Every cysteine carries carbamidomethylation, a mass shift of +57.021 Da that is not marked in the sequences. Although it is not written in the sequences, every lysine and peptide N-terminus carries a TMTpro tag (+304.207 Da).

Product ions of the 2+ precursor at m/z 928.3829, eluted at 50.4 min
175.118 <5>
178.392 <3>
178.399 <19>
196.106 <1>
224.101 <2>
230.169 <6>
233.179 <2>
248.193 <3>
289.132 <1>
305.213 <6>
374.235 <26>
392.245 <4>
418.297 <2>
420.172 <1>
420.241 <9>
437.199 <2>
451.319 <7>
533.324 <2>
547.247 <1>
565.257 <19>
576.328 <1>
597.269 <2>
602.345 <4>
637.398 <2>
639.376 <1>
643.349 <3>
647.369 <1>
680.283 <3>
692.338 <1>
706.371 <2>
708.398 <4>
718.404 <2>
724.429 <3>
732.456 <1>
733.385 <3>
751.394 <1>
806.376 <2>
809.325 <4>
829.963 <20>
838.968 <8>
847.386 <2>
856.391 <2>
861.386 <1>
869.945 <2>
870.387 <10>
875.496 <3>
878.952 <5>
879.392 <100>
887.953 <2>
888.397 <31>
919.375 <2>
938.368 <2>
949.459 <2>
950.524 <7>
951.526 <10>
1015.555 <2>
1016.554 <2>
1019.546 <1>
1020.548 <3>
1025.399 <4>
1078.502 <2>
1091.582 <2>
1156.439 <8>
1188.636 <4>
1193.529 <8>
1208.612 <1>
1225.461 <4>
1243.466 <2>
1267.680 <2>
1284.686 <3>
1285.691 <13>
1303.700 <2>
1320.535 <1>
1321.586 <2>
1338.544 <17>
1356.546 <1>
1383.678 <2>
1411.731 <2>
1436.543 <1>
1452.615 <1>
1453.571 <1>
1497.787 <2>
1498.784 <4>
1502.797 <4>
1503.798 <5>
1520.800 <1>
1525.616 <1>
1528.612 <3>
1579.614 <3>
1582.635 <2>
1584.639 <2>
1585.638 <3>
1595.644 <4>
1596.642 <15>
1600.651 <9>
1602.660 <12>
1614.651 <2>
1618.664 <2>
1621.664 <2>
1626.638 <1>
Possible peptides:
1. DLS(ph)MSEEDQMMR 99%
Modified residues: phosphorylation on S3
Molecular formula: C64[13C]7H120N17[15N]2O30PS3
Error: -0.6 ppm
Protein match: E3 ubiquitin-protein ligase HUWE1 (HUWE1, Q7Z6Z7)
Precursor neutral mass: 1854.751 Da
Peak identities: 175.118 = y1+, 289.132 = y2-NH3+, 305.213 = tag ion, 392.245 = a1+, 420.172 = y3-NH3+, 420.241 = b1+, 437.199 = y3+, 533.324 = b2+, 547.247 = y4-H2O+, 565.257 = y4+, 602.345 = b3-H3PO4+, 680.283 = y5+, 733.385 = b4-H3PO4+, 809.325 = y6+, 879.392 = prec-H3PO4++, 919.375 = prec-H2O++, 938.368 = y7+, 949.459 = b6-H3PO4+, 1025.399 = y8+, 1078.502 = b7-H3PO4+, 1156.439 = y9+, 1193.529 = b8-H3PO4+, 1225.461 = y10-H3PO4+, 1321.586 = b9-H3PO4+, 1338.544 = y11-H3PO4+, 1452.615 = b10-H3PO4+

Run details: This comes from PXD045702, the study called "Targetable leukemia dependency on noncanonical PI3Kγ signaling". This one is from Homo sapiens. Recorded for this sample: extract: phosphopeptide enrichment (Fe-NTA). Proteolysis: trypsin. Mass spectrometer Orbitrap Fusion Lumos, fragmentation HCD.